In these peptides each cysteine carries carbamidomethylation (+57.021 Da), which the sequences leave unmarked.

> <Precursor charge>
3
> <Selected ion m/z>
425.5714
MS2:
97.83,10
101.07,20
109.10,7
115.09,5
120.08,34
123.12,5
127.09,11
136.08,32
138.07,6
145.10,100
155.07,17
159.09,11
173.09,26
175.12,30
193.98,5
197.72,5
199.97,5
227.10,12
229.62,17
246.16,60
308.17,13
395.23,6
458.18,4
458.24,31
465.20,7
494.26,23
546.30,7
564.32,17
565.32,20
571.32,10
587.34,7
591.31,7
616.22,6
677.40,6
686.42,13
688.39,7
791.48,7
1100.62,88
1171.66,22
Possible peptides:
1) GHLWPILPDAR - confident
Mods: none | Calculated mass: 1273.6931 Da | Precursor error: -0.6 ppm | Explained intensity: 28% | Backbone bonds with an ion: 7 of 10 | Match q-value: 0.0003 | Precursor neutral mass: 1273.692 Da
Fragment assignments:
  159.09 immonium W
  175.12 y1
  229.62 y4++
  246.16 y2
  308.17 b3
  458.24 y4
  494.26 b4
  571.32 y5
  591.31 b5

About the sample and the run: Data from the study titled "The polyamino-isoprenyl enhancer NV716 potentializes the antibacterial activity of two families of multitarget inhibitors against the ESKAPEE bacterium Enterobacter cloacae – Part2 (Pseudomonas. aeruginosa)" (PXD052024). The material is from Pseudomonas aeruginosa BWHPSA046. Proteins were digested with trypsin. The spectra were recorded on Q Exactive Plus. The software merged each recognised isotope cluster into one peak at charge 1.